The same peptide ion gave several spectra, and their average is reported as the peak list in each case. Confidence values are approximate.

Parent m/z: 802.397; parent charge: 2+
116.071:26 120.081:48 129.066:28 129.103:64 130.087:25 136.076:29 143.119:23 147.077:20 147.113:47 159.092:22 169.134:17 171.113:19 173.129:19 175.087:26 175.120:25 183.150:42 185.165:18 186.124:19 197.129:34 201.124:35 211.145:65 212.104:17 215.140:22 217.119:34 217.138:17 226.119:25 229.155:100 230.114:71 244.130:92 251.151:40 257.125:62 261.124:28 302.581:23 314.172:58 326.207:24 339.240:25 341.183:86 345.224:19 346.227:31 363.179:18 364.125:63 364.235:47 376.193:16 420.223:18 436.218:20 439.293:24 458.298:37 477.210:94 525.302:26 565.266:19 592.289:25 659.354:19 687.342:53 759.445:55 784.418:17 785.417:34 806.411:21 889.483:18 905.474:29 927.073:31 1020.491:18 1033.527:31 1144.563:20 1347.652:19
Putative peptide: AGQWQQVQLESW[Oxidation]K
Conf.: near certain, 99%
Also possible: none
Modified residues: oxidation on W12
Molecular formula: C72H106N20O22
Theoretical neutral mass: 1602.7791 Da
Backbone bonds with an ion: 8 of 12
From protein: Ribosome maturation factor RimM (rimM, P0A7X6)
Protein's organism: Escherichia coli
Marked peaks:
b2	129.066
y1-H2O	129.103
y1-NH3	130.087
y1	147.113
W immonium	159.092
b3	257.125
y3	436.218
y4	565.266
y6	806.411
y7	905.474
y8	1033.527
y9-NH3	1144.563
y10	1347.652

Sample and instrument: Organism(s): Escherichia coli. The fragmentation method was HCD.